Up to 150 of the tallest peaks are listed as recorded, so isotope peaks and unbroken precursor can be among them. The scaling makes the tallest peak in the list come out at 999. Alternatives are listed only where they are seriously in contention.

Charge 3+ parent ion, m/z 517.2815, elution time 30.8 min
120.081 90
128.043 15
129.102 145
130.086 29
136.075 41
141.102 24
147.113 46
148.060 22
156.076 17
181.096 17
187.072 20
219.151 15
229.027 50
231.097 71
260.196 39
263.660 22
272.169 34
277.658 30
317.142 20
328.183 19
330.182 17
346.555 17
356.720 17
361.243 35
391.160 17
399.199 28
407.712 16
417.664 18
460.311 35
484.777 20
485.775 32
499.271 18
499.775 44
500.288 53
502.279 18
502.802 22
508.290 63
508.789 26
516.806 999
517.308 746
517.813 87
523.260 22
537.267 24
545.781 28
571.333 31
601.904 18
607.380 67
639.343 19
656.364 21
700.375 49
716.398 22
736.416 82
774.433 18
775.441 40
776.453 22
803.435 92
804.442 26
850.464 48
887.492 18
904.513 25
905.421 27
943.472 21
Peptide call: KRTNAENEFVTIK
Probability correct: 99%
Alternative assignments: none
Mods: none
Molecular formula: C67H112N20O22
Precursor error: -2.1 ppm
Explained intensity: 23%
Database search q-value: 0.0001
Protein's organism: Homo sapiens
Order not shown by the fragments: K1-N4
Peak labels: 120.081: F immonium | 129.102: y_1-H2O | 130.086: y_1-NH3 | 147.113: y_1 | 260.196: y_2 | 277.658: b_5-NH3^2+ | 361.243: y_3 | 391.160: int(NEF) | 399.199: b_7-NH3^2+ | 407.712: b_7^2+ | 460.311: y_4 | 500.288: b_4 | 571.333: b_5 | 607.380: y_5 | 700.375: b_6 | 736.416: y_6 | 850.464: y_7 | 943.472: b_8

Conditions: The biological material was derived from Homo sapiens. Conditions of this sample: material: frontal cortex; clinical group: Alzheimer's disease. Digest: Lys-N. Note that the data were acquired on Orbitrap Eclipse with HCD fragmentation.